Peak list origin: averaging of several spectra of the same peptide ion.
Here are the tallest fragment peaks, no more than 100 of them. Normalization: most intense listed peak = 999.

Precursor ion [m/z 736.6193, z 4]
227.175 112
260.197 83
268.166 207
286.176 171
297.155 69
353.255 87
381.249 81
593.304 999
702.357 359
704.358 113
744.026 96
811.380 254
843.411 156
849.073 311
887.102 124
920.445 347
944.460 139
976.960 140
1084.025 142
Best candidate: LATLLSDASRDN[Deamidated]NHRELLTNDPFSSR (uncertain); LATLLSDASRDNN[Deamidated]HRELLTNDPFSSR (outside chance); LATLLSDASRDNNHRELLTN[Deamidated]DPFSSR (outside chance)
Localization is not certain.
Protein: Uncharacterized lipoprotein YbjP (ybjP, P75818)
Protein positions: 71-96
Taxon: Escherichia coli
Matched peaks (first sequence):
  227.18 internal LL
  268.17 b3-H2O
  286.18 b3
  297.16 y5++
  381.25 b4-H2O
  593.30 y5
  744.03 y19+++
  811.38 y21+++
  843.41 y14++
  849.07 y22+++
  920.45 y24+++

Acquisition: Species: Escherichia coli. Tandem mass spectra were obtained by HCD.